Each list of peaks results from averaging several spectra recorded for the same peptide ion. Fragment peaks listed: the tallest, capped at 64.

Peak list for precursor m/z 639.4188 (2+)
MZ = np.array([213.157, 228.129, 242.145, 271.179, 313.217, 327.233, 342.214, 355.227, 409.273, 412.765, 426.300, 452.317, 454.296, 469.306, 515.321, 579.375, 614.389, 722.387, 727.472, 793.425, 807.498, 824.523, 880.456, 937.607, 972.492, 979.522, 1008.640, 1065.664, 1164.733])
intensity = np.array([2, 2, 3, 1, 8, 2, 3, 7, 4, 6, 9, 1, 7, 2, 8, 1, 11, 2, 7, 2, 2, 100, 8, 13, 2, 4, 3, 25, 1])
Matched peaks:
515.321 y5
614.389 y6 +V
727.472 y7 +I
824.523 y8 +P
412.765 y8++
937.607 y9 +L
469.306 y9++
1008.640 y10 +A
1065.664 y11 +G
1164.733 y12 +V
213.157 b2 +LV
454.296 b5 +GAL
807.498 y8-NH3
426.300 a5
228.129 internal VGA
242.145 internal GAL
579.375 internal PIVGLV
Peptide matches: {"LVGALPIVGLVAR": 0.99}
Modifications: none; Theoretical neutral mass: 1276.8231 Da; Intensity explained: 83%; Cleavages seen: 8 of 12

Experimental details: Taxon: Zea mays. MS/MS fragmentation: CID.